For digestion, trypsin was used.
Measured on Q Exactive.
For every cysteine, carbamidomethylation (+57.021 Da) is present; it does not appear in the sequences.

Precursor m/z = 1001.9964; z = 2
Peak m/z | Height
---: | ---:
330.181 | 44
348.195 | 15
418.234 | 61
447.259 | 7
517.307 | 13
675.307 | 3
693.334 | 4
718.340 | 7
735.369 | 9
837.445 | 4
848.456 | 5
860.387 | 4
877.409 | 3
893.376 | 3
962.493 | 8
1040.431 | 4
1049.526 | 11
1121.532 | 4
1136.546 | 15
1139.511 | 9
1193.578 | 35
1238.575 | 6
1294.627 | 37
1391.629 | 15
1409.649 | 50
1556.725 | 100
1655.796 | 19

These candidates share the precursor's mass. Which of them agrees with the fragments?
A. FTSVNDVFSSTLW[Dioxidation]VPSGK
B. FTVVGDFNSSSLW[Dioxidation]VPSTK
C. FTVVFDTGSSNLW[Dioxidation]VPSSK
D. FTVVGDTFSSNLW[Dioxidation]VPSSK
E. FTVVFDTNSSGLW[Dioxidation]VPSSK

FTVVFDTGSSNLW[Dioxidation]VPSSK, labeled C.

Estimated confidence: 90%
Annotated peaks:
330.181: b3-H2O
348.195: b3
418.234: y4
447.259: b4
517.307: y5
718.340: y6-NH3
735.369: y6
848.456: y7
962.493: y8
1049.526: y9
1136.546: y10
1193.578: y11
1294.627: y12
1391.629: y13-H2O
1409.649: y13
1556.725: y14
1655.796: y15